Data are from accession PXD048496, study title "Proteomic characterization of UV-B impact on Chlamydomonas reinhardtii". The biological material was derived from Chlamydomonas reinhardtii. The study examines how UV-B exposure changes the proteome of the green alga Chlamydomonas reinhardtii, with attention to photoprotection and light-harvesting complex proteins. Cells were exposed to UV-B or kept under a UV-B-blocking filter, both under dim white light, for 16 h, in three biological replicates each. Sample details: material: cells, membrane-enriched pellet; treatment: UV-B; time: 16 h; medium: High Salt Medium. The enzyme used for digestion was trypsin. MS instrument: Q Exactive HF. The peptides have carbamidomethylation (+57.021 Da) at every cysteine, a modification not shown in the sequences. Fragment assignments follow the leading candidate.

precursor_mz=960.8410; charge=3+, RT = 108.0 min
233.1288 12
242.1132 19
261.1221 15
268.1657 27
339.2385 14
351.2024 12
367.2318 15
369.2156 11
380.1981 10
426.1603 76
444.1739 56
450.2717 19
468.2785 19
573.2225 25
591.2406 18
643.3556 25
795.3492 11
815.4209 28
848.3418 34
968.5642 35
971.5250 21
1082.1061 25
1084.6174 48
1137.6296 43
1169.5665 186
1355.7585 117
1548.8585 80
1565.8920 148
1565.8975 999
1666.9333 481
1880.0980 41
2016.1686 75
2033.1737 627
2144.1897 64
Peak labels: [(815.4209, "y8"), (971.5250, "y9"), (1084.6174, "y10"), (1355.7585, "y13"), (1565.8975, "y15"), (1666.9333, "y16"), (968.5642, "y19^2+"), (2033.1737, "y20"), (242.1132, "b2"), (444.1739, "b4"), (591.2406, "b5"), (848.3418, "b7"), (2144.1897, "y21-H2O"), (426.1603, "b4-H2O"), (268.1657, "internal PGL"), (367.2318, "internal PGLV"), (369.2156, "internal TPLG"), (468.2785, "internal PGLVT")]
Assignment: [Formyl]-VNSDFQEPGLVTPLGTLLRPLNSEAGK, 40%